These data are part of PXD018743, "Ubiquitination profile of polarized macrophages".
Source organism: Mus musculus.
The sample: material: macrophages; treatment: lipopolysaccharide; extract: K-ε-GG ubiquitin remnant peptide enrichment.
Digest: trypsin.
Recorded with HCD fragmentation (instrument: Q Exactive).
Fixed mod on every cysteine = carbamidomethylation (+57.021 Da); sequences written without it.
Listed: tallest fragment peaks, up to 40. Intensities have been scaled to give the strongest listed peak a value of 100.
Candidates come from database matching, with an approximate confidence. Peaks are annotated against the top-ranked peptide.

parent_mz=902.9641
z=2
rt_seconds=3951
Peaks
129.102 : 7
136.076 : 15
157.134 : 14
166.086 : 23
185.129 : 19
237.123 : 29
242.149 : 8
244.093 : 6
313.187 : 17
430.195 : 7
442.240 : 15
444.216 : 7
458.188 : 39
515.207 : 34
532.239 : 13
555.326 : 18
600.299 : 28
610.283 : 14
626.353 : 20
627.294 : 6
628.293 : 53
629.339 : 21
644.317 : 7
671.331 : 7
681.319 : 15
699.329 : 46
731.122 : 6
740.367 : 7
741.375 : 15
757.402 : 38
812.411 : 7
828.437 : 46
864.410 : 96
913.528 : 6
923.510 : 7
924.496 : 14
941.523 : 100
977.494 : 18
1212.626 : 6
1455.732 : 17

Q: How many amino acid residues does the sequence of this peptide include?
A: 17 amino acid residues.

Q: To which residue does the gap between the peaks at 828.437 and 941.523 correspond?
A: The step is 113.086; leucine or isoleucine (L/I) has residue mass 113.084 and matches it.

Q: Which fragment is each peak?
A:
y1 166.086
y2 237.123
y9 864.410
y10 977.494
b2 185.129
b3 313.187
b4 555.326
b6 757.402
b7 828.437
b8 941.523
b14 1455.732
b8-H2O 923.510
b8-NH3 924.496
a2 157.134
a8 913.528
int. GLA 242.149
int. GEG 244.093
int. AQK(gg) 442.240
int. PSSGE 458.188
int. PSSGEG 515.207

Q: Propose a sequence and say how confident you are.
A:
* IAQK(gg)AMALPSSGEGLAF	confident

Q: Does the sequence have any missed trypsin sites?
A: Zero missed sites.